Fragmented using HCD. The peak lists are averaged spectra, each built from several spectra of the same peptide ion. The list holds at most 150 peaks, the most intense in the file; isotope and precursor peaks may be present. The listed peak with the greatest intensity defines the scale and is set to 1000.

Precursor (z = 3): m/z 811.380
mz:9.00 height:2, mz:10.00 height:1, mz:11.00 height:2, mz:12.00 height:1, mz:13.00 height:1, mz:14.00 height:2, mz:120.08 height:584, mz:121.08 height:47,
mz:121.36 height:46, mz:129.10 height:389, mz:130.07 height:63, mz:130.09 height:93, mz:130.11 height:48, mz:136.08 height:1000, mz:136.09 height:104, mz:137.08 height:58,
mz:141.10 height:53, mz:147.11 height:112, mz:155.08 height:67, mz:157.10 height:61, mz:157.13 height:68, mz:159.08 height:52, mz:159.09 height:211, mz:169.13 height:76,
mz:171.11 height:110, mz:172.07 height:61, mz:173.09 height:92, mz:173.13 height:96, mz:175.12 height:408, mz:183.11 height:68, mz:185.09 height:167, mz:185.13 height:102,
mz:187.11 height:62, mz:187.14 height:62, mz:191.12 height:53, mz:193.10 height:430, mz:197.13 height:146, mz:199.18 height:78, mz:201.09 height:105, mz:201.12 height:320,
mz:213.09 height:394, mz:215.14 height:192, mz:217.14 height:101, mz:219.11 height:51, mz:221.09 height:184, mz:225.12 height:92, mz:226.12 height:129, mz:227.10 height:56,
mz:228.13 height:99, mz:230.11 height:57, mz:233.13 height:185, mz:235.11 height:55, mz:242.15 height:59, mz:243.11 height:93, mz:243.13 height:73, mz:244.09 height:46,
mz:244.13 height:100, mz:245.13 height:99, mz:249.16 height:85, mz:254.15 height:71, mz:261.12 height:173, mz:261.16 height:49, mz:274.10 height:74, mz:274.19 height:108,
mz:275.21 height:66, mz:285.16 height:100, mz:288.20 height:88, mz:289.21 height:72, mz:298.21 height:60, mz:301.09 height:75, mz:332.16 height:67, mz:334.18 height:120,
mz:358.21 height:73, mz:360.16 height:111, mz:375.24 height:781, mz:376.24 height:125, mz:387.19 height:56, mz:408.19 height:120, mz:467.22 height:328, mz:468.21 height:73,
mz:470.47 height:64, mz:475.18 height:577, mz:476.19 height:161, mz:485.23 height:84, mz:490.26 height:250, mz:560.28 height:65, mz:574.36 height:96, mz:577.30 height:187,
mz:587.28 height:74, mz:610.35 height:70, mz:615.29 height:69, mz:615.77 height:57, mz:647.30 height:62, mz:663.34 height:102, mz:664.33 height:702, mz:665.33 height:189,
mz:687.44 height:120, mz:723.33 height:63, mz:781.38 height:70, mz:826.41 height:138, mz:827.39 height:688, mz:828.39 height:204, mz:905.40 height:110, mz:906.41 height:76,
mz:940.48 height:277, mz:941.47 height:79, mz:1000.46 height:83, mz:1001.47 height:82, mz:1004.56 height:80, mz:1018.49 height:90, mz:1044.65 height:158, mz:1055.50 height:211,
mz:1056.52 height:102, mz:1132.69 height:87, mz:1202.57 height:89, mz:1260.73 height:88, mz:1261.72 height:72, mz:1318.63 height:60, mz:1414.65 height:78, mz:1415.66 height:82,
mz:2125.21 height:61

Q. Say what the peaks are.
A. 175.12 (y_1), 274.19 (y_2), 375.24 (y_3), 490.26 (y_4), 577.30 (y_5), 664.33 (y_6), 827.39 (y_7), 940.48 (y_8), 1055.50 (y_9), 1202.57 (y_10), 1414.65 (y_12), 243.13 (b_2), 485.23 (b_5), 905.40 (b_9), 1018.49 (b_10), 358.21 (y_3-NH3), 560.28 (y_5-NH3), 647.30 (y_6-NH3), 225.12 (b_2-H2O), 467.22 (b_5-H2O), 468.21 (b_5-NH3), 215.14 (a_2), 159.08 (internal-SA), 171.11 (internal-LG), 172.07 (internal-GN), 173.13 (internal-TV-CO), 183.11 (internal-TV-H2O), 185.09 (internal-PD-CO), 191.12 (internal-AF-CO), 201.12 (internal-TV), 213.09 (internal-PD), 219.11 (internal-AF), 235.11 (internal-FS), 243.11 (internal-GNA), 274.10 (internal-SAD), 285.16 (internal-LGN), 360.16 (internal-PDF), 387.19 (internal-SADI), 475.18 (internal-PDFD), 120.08 (Imm-F), 136.08 (Imm-Y), 121.08 (Imm-F M+1), 137.08 (Imm-Y M+1), 376.24 (y_3 M+1), 476.19 (internal-PDFD M+1), 665.33 (y_6 M+1), 828.39 (y_7 M+1), 906.41 (b_9 M+1), 941.47 (y_8 M+1), 1056.52 (y_9 M+1), 1415.66 (y_12 M+1)

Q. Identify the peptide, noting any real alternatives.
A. ELGNAFSADIPDFDLYSSN(+0.98)TVR
Match confidence: almost certain

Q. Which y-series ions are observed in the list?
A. y1, y2, y3, y4, y5, y6, y7, y8, y9, y10 and y12.

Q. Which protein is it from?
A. Lipopolysaccharide core heptose(II)-phosphate phosphatase (ais, P45565), residues 89 to 110.

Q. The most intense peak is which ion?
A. The peak at m/z 136.08 is Imm-Y: the immonium ion of tyrosine.